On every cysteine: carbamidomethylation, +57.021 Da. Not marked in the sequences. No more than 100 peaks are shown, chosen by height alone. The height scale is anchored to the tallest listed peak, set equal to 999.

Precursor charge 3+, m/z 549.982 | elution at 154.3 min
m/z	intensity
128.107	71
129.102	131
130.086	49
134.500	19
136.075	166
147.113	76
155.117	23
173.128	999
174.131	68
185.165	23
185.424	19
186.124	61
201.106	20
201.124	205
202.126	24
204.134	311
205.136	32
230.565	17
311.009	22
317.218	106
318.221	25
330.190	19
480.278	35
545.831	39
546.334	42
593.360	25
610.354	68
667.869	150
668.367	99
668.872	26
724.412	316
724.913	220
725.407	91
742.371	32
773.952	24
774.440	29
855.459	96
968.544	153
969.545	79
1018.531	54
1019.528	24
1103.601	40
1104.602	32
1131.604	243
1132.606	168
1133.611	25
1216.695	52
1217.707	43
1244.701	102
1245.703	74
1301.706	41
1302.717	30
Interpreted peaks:
147.113,y1
204.134,y2
317.218,y3
480.278,y4
593.360,y5
545.831,y9^2
610.354,y10^2
667.869,y11^2
724.412,y12^2
773.952,y13^2
201.124,b2
129.102,y1-H2O
130.086,y1-NH3
186.124,y2-H2O
173.128,a2
136.075,imm Y
174.131,a2 13C
202.126,b2 13C
205.136,y2 13C
318.221,y3 13C
546.334,y9^2 13C
668.367,y11^2 13C
668.872,y11^2 13C2
724.913,y12^2 13C
ID: TVIDEIRDLLYIGK
P(correct): 0.99
Also possible: -
Elemental formula: C75H126N18O23; Cleavages seen: 10 of 13; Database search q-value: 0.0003; Protein: Complement factor B (CFB, P00751); Location: 400-413; Observed mass: 1646.924 Da; Cleavage: one end was not made by the enzyme; Residues whose order the peaks leave open: I6-L9

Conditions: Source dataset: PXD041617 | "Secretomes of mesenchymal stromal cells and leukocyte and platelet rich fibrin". organism=Homo sapiens. Conditions of this sample: material: L-PRF conditioned medium; extract: conditioned medium, 3 kDa ultrafiltration. Protease for the digest: trypsin. The peptide ions were fragmented by HCD; the mass spectrometer was LTQ Orbitrap Elite.